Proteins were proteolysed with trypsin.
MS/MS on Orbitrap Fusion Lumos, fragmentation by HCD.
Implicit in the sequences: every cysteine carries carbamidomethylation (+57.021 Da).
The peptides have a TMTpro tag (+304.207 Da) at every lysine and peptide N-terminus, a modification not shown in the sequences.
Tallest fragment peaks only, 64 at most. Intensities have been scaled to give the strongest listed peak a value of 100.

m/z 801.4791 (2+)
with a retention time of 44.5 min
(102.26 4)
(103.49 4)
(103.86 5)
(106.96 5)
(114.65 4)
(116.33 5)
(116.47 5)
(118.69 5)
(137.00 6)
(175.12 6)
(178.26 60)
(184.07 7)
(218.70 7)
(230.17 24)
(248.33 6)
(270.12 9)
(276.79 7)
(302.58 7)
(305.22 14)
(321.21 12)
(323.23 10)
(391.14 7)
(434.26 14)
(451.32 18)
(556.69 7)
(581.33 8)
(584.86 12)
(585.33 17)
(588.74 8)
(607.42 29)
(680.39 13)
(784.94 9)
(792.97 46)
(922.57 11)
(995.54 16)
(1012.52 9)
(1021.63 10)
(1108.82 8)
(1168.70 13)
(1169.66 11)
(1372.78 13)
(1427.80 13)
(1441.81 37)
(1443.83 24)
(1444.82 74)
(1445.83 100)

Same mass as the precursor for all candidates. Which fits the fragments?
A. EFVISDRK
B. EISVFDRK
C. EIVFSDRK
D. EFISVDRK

A

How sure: firm
Interpreted peaks:
451.32	y1
607.42	y2
922.57	y5
1021.63	y6
1168.70	y7
584.86	y7^2
434.26	b1
581.33	b2
680.39	b3
995.54	b6
792.97	parent-NH3^2
305.22	intact tag